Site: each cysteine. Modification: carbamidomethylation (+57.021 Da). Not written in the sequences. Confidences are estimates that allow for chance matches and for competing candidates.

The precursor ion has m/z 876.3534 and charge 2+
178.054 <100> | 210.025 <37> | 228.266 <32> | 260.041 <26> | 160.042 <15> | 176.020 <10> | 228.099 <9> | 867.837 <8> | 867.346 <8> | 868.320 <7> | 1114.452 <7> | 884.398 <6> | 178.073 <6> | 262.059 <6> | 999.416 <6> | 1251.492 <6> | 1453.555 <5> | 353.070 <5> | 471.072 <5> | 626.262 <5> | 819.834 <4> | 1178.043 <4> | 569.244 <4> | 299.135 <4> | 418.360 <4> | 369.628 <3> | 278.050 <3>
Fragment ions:
- y4, 569.244
- y7, 884.398
- y8, 999.416
- y9, 1114.452
- y10, 1251.492
- y10++, 626.262
- y12, 1453.555
- y14++, 819.834
- b2, 228.099
- b3, 299.135
- b8, 868.320
- parent-H2O++, 867.346
- parent-NH3++, 867.837
Possible sequences:
  (ac)-ANASDHDDSVECYAR - almost certain, 99%
Modifications: acetylation on the N-terminus | Monoisotopic mass: 1750.6853 Da | Mass error: +4.0 ppm | Source protein: Retinol-binding protein pinta-like (LOC112455817, A0A6J1PX39) | Position in protein: 2-16 | Stretches of unproven order: S4-D5, S9-E11, C12-R15

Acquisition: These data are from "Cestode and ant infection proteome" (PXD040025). The sample comes from Temnothorax nylanderi. The peptides result from digestion with trypsin. Recorded with HCD fragmentation (instrument: Q Exactive HF).